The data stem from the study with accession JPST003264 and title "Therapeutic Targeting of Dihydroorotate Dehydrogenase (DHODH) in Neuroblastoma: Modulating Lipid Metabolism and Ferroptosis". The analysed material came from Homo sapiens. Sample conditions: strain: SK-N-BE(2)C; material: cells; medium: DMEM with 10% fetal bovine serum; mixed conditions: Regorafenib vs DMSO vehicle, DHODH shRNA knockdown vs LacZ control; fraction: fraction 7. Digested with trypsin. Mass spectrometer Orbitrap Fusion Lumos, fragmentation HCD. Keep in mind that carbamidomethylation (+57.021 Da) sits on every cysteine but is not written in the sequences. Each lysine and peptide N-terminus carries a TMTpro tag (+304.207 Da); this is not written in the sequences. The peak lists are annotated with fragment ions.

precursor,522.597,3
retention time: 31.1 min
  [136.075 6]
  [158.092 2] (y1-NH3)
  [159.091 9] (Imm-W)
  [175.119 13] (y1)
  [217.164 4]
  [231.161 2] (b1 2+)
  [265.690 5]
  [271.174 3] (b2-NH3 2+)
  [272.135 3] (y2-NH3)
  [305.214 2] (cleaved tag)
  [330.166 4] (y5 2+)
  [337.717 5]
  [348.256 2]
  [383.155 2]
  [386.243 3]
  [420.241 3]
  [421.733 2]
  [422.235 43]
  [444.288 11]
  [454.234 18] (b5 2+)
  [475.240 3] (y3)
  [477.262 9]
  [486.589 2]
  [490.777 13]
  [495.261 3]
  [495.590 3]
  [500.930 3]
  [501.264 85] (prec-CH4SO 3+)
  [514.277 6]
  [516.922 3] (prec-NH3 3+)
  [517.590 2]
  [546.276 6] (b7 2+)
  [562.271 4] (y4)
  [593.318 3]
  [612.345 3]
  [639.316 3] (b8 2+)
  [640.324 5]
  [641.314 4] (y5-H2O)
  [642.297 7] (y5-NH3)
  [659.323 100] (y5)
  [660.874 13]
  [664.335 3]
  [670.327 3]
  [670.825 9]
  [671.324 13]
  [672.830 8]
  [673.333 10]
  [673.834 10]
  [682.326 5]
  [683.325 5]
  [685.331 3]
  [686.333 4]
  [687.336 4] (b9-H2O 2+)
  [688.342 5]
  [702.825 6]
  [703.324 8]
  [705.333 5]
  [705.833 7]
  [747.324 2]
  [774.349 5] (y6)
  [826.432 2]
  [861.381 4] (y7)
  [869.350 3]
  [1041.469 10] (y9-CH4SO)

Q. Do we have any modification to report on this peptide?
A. Affirmative: oxidation on M3.

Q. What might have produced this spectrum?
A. RPM[Oxidation]SDPSWNR
Match probability: 99%